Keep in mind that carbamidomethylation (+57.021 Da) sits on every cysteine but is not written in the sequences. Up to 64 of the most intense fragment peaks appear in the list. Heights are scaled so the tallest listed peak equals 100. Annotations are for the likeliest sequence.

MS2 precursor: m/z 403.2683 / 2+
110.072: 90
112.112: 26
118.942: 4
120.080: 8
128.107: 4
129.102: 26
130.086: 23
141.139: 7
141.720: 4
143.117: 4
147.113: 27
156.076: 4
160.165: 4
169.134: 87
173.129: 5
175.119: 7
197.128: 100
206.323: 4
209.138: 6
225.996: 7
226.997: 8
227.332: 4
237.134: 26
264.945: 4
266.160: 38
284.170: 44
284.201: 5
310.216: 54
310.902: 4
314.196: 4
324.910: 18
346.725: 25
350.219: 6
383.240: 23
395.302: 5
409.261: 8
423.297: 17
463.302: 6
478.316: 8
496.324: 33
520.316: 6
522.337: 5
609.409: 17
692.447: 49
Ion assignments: -
Shortlist: no reliable match
Neutral mass: 804.522 Da

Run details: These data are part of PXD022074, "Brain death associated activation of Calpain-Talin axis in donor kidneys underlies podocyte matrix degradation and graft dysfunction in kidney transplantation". In terms of species, the sample is from Homo sapiens. Recorded for this sample: run type: fraction series; material: kidney cortex biopsy, pooled; fraction: gel slice 17. Enzyme used for proteolysis: trypsin. Instrument = Q Exactive HF.